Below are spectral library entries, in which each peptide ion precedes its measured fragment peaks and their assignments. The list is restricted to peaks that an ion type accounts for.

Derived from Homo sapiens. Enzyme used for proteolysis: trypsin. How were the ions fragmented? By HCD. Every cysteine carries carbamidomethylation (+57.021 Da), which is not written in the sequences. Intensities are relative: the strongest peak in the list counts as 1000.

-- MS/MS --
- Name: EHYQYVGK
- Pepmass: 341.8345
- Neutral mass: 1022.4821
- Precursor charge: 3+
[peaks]
MZ=110.072 height=41 annotation=imm. H
MZ=129.102 height=600 annotation=y1-H2O
MZ=130.087 height=234 annotation=y1-NH3
MZ=136.076 height=1000 annotation=imm. Y
MZ=147.113 height=210 annotation=y1
MZ=186.124 height=171 annotation=y2-H2O
MZ=187.108 height=70 annotation=y2-NH3
MZ=204.134 height=600 annotation=y2
MZ=249.098 height=423 annotation=b2-H2O
MZ=267.108 height=183 annotation=b2
MZ=303.202 height=172 annotation=y3
MZ=412.163 height=135 annotation=b3-H2O
MZ=429.188 height=69 annotation=internal HYQ
MZ=430.172 height=76 annotation=b3
MZ=466.268 height=45 annotation=y4
P(correct): 0.99